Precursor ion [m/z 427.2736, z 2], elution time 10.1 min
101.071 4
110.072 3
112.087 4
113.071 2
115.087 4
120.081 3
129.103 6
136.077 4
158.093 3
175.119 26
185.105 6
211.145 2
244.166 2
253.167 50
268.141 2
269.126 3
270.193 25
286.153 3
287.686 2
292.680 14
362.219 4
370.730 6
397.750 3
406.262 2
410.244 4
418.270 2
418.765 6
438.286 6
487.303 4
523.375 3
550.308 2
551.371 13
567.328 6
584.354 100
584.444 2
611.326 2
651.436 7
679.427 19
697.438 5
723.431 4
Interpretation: IRPALQR
Match confidence: confident
Other contenders: none found
Molecular formula: C37H68N14O9
Theoretical neutral mass: 852.5294 Da
Matched intensity: 85%
Residues the ladder does not order: none
Peaks accounted for:
Imm-Q	101.071
Imm-R-NH3	112.087
y1-NH3	158.093
y1	175.119
b2-NH3	253.167
b2	270.193
y2-NH3	286.153
y5++	292.680
y6-NH3++	362.219
y6++	370.730
PALQ internal	410.244
parent-H2O++	418.270
parent-NH3++	418.765
b4	438.286
y4	487.303
a5	523.375
b5	551.371
y5-NH3	567.328
y5	584.354
a6	651.436
b6	679.427
y6-NH3	723.431

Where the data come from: Biological source: Desulfofundulus sp. TPOSR. Conditions of this sample: strain: TPOSR (DSM 110707); genome: GCF_011393055.1; material: cells; treatment: lactate (20 mM) as electron donor; time: mid-exponential phase. Proteins were digested with trypsin. Run on Orbitrap Exploris 480, fragmented with HCD.